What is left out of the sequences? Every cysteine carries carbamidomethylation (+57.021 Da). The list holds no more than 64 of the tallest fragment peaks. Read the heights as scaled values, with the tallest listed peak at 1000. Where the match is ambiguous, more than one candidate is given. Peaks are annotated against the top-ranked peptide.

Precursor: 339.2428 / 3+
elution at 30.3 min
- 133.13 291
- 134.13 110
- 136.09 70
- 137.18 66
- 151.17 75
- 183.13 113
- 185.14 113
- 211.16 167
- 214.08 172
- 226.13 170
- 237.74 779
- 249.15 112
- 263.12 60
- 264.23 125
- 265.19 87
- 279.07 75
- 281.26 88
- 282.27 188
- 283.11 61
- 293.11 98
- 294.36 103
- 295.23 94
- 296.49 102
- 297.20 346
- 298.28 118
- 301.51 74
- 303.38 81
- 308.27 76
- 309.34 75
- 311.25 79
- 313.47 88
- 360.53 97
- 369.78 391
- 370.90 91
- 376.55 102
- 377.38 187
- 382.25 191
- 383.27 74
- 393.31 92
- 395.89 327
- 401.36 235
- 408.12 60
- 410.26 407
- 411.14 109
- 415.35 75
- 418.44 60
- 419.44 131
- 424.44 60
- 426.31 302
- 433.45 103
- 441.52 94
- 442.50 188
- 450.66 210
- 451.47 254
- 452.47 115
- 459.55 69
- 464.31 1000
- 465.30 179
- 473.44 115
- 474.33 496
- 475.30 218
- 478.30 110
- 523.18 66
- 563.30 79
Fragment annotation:
151.17,y1
264.23,y2
464.31,y4
442.50,y7^2+
451.47,b3
376.55,y6^2+ or b6^2+
465.30,y4 M+1
Proposed peptides: {"K(+4)K(+4)WTLSLK(+4)": "moderate, 70%"}
Precursor neutral mass: 1014.707 Da

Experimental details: The sample derives from Homo sapiens. Recorded for this sample: strain: RPE-1; material: cell lysate; extract: GFP nanotrap immunoprecipitation; silac channels: GFP (light), GFP-SNX3 (medium), GFP-SNX12 (heavy). Protein digestion was performed with trypsin. Recorded with CID fragmentation (instrument: LTQ Orbitrap Velos). MS2 resolution: low (0.5 m/z tolerance).